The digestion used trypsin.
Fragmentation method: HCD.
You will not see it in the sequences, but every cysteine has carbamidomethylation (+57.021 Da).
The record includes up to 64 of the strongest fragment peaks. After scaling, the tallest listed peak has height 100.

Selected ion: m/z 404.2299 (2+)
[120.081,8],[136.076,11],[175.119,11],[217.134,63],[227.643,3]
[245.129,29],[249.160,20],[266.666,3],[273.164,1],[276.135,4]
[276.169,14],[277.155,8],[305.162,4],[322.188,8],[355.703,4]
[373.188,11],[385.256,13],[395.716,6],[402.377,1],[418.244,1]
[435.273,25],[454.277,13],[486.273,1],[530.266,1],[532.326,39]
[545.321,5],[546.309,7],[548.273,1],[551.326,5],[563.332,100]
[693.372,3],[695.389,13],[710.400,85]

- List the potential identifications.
  1) PFQIFR | 0.99

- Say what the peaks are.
  175.119 (y1), 322.188 (y2), 435.273 (y3), 563.332 (y4), 710.400 (y5), 355.703 (y5^2), 245.129 (b2), 373.188 (b3), 486.273 (b4), 305.162 (y2-NH3), 418.244 (y3-NH3), 545.321 (y4-H2O), 546.309 (y4-NH3), 693.372 (y5-NH3), 217.134 (a2), 395.716 (precursor-NH3^2), 276.135 (int FQ), 120.081 (F immonium)

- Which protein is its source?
  Protocadherin beta-7 (PCDHB7, Q9Y5E2), residues 113 to 118.

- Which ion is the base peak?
  mz=563.332; ion=y4; description=the last 4 residues (QIFR), charge 1+

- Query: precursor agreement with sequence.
  Calculated m/z 404.2292 implies an error of +1.7 ppm.